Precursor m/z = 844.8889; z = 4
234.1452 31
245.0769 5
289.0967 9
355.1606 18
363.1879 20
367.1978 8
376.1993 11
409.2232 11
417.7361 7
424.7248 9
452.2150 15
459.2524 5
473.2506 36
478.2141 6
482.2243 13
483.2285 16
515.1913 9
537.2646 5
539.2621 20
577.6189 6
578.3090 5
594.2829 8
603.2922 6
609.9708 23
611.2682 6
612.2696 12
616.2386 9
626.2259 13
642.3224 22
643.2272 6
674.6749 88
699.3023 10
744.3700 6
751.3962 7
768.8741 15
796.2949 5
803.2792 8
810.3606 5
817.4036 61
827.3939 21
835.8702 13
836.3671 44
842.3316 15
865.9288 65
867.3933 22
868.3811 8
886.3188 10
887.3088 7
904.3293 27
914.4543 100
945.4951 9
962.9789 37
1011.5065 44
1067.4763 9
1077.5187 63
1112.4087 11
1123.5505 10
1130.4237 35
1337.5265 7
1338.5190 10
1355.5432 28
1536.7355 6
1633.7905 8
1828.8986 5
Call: QC(cam)PQEC(cam)TPEPQPPPPPPPHQPLGSGESSSTR
Certainty: 99%
Mods: carbamidomethylation on C2 and carbamidomethylation on C6; Molecular formula: C142H218N42O50S2; Theoretical neutral mass: 3375.5248 Da; Error: +0.5 ppm; Explained intensity: 68%; Bond coverage: 14 of 30; Protein: Insulin receptor substrate 1 (IRS1, P35568); Observed mass: 3375.526 Da; Stretches of unproven order: Q1-C2, P3-C6, P8-E9, P10-Q11, P17-H19, P21-G23, S24-E26, S27-R31
Identified fragments:
mz,ion
537.2646,y_5+
810.3606,y_8+
1077.5187,y_11+
539.2621,y_11++
603.2922,y_12++
1536.7355,y_15+
768.8741,y_15++
1633.7905,y_16+
817.4036,y_16++
865.9288,y_17++
577.6189,y_17+++
914.4543,y_18++
609.9708,y_18+++
962.9789,y_19++
642.3224,y_19+++
1011.5065,y_20++
674.6749,y_20+++
289.0967,b_2+
803.2792,b_6+
904.3293,b_7+
1130.4237,b_9+
1355.5432,b_11+
482.2243,y_10-NH3++
594.2829,y_12-H2O++
626.2259,b_5-NH3+
886.3188,b_7-H2O+
887.3088,b_7-NH3+
1112.4087,b_9-H2O+
1337.5265,b_11-H2O+
1338.5190,b_11-NH3+
355.1606,internal-PQE
452.2150,internal-PEPQ
515.1913,internal-C(cam)PQE
616.2386,internal-PQEC(cam)T

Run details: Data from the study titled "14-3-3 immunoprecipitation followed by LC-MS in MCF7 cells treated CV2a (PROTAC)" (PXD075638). This sample is of Homo sapiens origin. Recorded for this sample: strain: MCF7; material: cells; extract: pan-14-3-3 immunoprecipitation. Digestion of the proteins employed trypsin. Fragmentation: HCD; instrument: Orbitrap Exploris 480.